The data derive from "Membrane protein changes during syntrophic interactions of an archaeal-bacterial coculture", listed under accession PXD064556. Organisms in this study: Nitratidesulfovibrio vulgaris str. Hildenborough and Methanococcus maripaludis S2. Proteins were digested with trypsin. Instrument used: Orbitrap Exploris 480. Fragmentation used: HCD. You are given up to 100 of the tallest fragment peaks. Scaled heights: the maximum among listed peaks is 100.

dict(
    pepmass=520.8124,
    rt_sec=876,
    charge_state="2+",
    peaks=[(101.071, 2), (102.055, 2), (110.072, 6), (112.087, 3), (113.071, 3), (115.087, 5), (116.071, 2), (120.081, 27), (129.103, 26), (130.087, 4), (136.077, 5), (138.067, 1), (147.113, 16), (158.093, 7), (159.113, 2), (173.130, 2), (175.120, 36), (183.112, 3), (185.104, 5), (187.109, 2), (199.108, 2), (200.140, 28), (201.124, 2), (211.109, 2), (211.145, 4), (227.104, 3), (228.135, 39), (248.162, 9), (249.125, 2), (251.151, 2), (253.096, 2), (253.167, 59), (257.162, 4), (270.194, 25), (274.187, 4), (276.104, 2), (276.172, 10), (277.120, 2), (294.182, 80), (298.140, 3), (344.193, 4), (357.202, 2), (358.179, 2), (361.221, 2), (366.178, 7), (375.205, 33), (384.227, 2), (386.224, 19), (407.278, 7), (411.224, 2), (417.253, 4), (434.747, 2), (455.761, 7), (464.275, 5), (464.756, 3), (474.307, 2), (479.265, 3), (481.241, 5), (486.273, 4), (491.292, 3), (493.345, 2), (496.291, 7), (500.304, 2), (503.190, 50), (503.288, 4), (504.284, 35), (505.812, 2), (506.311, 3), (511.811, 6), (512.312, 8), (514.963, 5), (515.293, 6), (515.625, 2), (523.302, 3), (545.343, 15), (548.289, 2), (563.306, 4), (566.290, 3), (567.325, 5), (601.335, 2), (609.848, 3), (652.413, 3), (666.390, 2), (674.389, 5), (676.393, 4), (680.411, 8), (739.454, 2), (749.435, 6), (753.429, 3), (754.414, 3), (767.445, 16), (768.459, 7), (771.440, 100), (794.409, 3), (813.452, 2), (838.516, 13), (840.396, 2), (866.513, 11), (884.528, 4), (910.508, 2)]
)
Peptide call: LRPEALSVR
P(correct): 90%
Calculated monoisotopic mass: 1039.6138 Da | Protein match: UvrABC system protein A (uvrA, Q72AK5) | Protein positions: 427-435 | Protein's organism: Nitratidesulfovibrio vulgaris | Measured neutral mass: 1039.610 Da
Peak assignments: immonium E 102.055, immonium R-NH3 112.087, y(1)-NH3 158.093, y(1) 175.120, b(2)-NH3 253.167, y(2)-NH3 257.162, b(2) 270.194, y(2) 274.187, internal-PEA 298.140, y(3)-NH3 344.193, y(3) 361.221, b(7)++ 384.227, y(7)++ 386.224, internal-PEAL 411.224, y(8)-NH3++ 455.761, y(8)++ 464.275, y(4) 474.307, b(4)-NH3 479.265, b(4) 496.291, p-H2O++ 511.811, y(5) 545.343, b(5) 567.325, a(6) 652.413, y(6) 674.389, b(6) 680.411, a(7) 739.454, b(7)-H2O 749.435, y(7)-H2O 753.429, y(7)-NH3 754.414, b(7) 767.445, y(7) 771.440, a(8) 838.516, b(8) 866.513, y(8)-NH3 910.508
Probably co-isolated: IDHISIDTK, 2+, precursor 521.29. Ions: y(1) 147.113, y(2) 248.162, b(3) 366.178, y(5) 563.306, y(6) 676.393, b(7) 794.409, y(7) 813.452